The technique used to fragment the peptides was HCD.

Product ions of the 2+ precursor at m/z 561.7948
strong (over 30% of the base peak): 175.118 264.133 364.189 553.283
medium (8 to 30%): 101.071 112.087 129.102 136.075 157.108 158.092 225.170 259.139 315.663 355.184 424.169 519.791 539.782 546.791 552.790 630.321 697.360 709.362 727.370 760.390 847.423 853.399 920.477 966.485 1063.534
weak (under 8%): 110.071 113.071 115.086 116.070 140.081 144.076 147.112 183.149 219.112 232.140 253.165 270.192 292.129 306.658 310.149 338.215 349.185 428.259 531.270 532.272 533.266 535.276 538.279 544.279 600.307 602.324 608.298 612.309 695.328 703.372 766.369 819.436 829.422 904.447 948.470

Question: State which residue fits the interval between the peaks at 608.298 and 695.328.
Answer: The two peaks differ by 87.030; this matches serine (S), residue mass 87.032.

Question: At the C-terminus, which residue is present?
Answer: R, arginine.

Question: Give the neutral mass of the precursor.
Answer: Multiplying (m/z − 1.00728) by 2 gives a neutral mass of 1121.575 Da.

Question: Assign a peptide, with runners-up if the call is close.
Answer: RLSASSTGSTR (near certain)

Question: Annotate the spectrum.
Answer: 112.087 is R-NH3 immonium; 157.108 is y1-H2O; 158.092 is y1-NH3; 175.118 is y1; 253.165 is b2-NH3; 259.139 is y2-NH3; 270.192 is b2; 428.259 is b4; 552.790 is precursor-H2O++; 553.283 is precursor-NH3++; 602.324 is b6; 608.298 is y6; 695.328 is y7; 703.372 is b7; 760.390 is b8; 766.369 is y8; 847.423 is b9; 853.399 is y9; 920.477 is a10; 948.470 is b10; 966.485 is y10

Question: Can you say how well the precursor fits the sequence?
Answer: The error is -3.4 ppm, given a calculated m/z of 561.7967.

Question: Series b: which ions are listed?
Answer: b2, b4, b6, b7, b8, b9 and b10.

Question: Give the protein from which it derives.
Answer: Breast cancer anti-estrogen resistance protein 1 (BCAR1, P56945), residues 426 to 436.

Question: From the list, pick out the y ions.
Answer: y1, y6, y7, y8, y9 and y10.